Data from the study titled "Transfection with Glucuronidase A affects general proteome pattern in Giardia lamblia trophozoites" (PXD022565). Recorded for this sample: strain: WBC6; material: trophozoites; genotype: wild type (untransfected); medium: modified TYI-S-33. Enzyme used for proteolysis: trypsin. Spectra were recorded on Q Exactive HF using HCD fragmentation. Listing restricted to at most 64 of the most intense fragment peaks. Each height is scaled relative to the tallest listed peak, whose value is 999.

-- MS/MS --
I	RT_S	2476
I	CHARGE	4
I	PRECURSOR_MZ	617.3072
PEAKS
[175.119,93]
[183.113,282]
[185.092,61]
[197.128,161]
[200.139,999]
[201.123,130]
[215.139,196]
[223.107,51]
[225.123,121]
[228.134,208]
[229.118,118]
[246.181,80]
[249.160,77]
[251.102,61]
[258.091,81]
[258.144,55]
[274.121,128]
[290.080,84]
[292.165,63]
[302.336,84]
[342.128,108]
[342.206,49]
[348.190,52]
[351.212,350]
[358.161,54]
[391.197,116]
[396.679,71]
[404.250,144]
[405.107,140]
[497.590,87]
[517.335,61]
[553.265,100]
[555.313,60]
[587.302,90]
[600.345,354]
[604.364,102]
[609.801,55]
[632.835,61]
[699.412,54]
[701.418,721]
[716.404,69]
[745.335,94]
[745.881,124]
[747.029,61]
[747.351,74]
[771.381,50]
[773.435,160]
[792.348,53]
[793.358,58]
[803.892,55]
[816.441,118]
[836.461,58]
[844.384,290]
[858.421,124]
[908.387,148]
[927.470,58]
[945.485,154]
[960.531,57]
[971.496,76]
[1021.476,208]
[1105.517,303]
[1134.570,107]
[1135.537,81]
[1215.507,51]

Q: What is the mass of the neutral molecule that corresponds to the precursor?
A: 2465.200 Da, obtained as 4 × (m/z − 1.00728).

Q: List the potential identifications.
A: NLYSGDKIEDLLC[+57.0215]EDPSIKEK
How sure: 0.99
Not ruled out: n/a

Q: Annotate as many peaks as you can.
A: {"SI-H2O internal": 183.113, "PS internal": 185.092, "a2": 200.139, "SI internal": 201.123, "YS-CO internal": 223.107, "b2": 228.134, "DL internal": 229.118, "YS internal": 251.102, "y2-H2O": 258.144, "LC[+57.0215] internal": 274.121, "C[+57.0215]E internal": 290.080, "EDP internal": 342.128, "y6-H2O++": 342.206, "y6++": 351.212, "IED internal": 358.161, "b3": 391.197, "y3": 404.250, "C[+57.0215]ED internal": 405.107, "y4": 517.335, "y9++": 553.265, "PSIKE internal": 555.313, "y5": 604.364, "y10++": 609.801, "y6": 701.418, "y19+++": 747.029, "y7": 816.441, "y8-H2O": 927.470, "y8": 945.485, "y9": 1105.517, "b10": 1135.537}

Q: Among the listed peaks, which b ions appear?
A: b2, b3 and b10.

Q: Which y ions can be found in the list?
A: y3, y4, y5, y6, y7, y8, y9, y10 and y19.